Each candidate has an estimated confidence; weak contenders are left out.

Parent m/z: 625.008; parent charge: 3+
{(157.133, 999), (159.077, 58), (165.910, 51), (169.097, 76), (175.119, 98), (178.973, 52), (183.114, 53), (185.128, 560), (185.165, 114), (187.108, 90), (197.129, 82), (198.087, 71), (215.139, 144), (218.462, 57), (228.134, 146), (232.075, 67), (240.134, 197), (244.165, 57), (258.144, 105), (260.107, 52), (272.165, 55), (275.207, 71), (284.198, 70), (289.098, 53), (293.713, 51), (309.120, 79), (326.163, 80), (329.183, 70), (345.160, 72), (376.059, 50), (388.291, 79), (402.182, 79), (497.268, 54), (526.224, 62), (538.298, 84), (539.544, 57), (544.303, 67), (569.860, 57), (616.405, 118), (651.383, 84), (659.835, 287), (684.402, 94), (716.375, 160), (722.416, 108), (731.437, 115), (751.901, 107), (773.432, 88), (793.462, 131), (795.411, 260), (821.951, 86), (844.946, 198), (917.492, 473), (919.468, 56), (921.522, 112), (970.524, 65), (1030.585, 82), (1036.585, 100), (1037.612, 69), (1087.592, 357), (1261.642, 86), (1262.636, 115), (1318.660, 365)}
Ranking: {"AIVSALGC[+71.0371]GIGEDLDLKK": "90%"}
PTMs: propionamide on C8 | Cleavages seen: 13 of 17 | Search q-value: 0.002 | Protein: Type 2 topoisomerase subunit B (gyrB, O67137) | Position in protein: 474-491 | Precursor neutral mass: 1872.002 Da
Matched peaks: 275.207 -> y_2+ | 388.291 -> y_3+ | 616.405 -> y_5+ | 731.437 -> y_6+ | 917.492 -> y_8+ | 1030.585 -> y_9+ | 1087.592 -> y_10+ | 544.303 -> y_10++ | 1261.642 -> y_11+ | 1318.660 -> y_12+ | 659.835 -> y_12++ | 716.375 -> y_13++ | 751.901 -> y_14++ | 795.411 -> y_15++ | 844.946 -> y_16++ | 185.128 -> b_2+ | 284.198 -> b_3+ | 157.133 -> a_2+ | 159.077 -> internal SA | 169.097 -> internal VS-H2O | 187.108 -> internal VS | 228.134 -> internal GIG | 232.075 -> internal GC[+71.0371] | 240.134 -> internal VSA-H2O | 258.144 -> internal VSA | 289.098 -> internal GC[+71.0371]G | 329.183 -> internal SALG | 345.160 -> internal LGC[+71.0371] | 402.182 -> internal LGC[+71.0371]G | 1262.636 -> y_11+ isotope

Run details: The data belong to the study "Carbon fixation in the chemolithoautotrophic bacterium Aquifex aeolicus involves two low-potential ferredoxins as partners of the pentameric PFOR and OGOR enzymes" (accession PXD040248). This sample is of Aquifex aeolicus origin. The digest was prepared with trypsin. Acquired on Q Exactive with HCD.